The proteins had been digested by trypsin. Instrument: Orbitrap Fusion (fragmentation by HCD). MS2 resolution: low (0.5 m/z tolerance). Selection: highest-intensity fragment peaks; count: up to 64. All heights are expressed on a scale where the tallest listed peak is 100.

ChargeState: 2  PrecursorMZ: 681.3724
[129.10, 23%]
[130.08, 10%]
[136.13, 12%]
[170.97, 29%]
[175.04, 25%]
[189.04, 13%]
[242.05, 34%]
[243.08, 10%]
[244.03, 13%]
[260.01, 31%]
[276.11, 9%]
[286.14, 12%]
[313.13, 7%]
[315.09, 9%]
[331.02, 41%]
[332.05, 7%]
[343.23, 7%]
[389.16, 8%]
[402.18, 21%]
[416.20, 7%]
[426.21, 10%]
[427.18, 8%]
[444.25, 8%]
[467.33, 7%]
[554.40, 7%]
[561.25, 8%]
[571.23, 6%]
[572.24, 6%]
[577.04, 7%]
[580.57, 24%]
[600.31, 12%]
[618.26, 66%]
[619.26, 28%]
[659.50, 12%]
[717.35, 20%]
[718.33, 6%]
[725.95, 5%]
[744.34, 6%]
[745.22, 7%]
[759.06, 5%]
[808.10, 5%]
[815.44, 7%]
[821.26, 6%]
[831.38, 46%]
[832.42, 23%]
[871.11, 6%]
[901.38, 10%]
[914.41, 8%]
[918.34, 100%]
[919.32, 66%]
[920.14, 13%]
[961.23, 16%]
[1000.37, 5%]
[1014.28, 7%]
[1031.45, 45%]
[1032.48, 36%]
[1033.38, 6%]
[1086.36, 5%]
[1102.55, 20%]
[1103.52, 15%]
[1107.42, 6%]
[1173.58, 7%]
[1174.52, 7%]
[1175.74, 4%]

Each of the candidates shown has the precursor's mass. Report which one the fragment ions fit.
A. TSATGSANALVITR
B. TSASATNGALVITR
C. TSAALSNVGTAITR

C. Matched b and y ions: 8 for A, 8 for B and 18 for C.

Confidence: confident, 99%
Annotated peaks:
ion	m/z
y1	175.04
y2	276.11
y3	389.16
y5	561.25
y6	618.26
y7	717.35
y8	831.38
y9	918.34
y10	1031.45
y11	1102.55
y12	1173.58
b2	189.04
b3	260.01
b4	331.02
b5	444.25
b8	744.34
b12	1086.36
y6-H2O	600.31
y9-NH3	901.38
b2-H2O	170.97
b3-H2O	242.05
b4-H2O	313.13
b5-H2O	426.21
y6 isotope	619.26
y7 isotope	718.33
y8 isotope	832.42
y9 isotope	919.32
y10 isotope	1032.48
y11 isotope	1103.52
y12 isotope	1174.52